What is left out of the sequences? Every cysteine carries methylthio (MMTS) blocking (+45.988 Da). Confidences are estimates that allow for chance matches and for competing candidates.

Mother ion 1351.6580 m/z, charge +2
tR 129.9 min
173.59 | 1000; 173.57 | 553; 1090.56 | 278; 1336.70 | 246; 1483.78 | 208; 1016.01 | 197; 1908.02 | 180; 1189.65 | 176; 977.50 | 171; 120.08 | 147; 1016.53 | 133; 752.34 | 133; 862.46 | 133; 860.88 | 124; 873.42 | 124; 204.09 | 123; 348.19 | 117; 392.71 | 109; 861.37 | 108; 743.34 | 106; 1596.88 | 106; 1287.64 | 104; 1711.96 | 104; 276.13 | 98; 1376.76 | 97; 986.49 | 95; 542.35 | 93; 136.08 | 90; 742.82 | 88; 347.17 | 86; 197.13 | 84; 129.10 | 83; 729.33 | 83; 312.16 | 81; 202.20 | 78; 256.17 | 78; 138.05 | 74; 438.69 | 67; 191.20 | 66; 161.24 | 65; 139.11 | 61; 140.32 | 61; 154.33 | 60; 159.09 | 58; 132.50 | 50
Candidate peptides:
  AIAFQDCPVDLFFVLDTSESVALR: 90%
Formula: C122H188N28O37S2; Intensity explained: 30%; Backbone bonds with an ion: 9 of 23; Order not fixed by the main ion series: A1-A3, F4-C7, P8-D10, T17-R24
Fragment assignments: 120.08 -> imm. F, 256.17 -> b(3), 312.16 -> PVD internal, 347.17 -> AFQ internal, 862.46 -> y(8), 977.50 -> y(9), 1090.56 -> y(10), 1189.65 -> y(11), 1336.70 -> y(12), 1483.78 -> y(13), 1596.88 -> y(14), 1908.02 -> y(17)

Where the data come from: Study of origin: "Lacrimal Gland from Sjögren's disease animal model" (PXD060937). Biological source: Mus musculus. Lacrimal glands lysed in 8 M urea buffer, sonicated; 200 µg protein digested with trypsin/Lys-C on S-Trap; nanoLC (C18, 120 min gradient) on Orbitrap Fusion, DDA top-20 HCD, label-free quantitation. The sample: material: lacrimal gland; strain: NOR/LtJ (NOD-derived); health: Sjögren's disease model (dry eye); time: 38 weeks of age; extract: urea lysate, S-Trap tryptic digest. Proteins were subjected to digestion with trypsin. The mass spectrometer used was Orbitrap Fusion ETD, with HCD as the fragmentation method.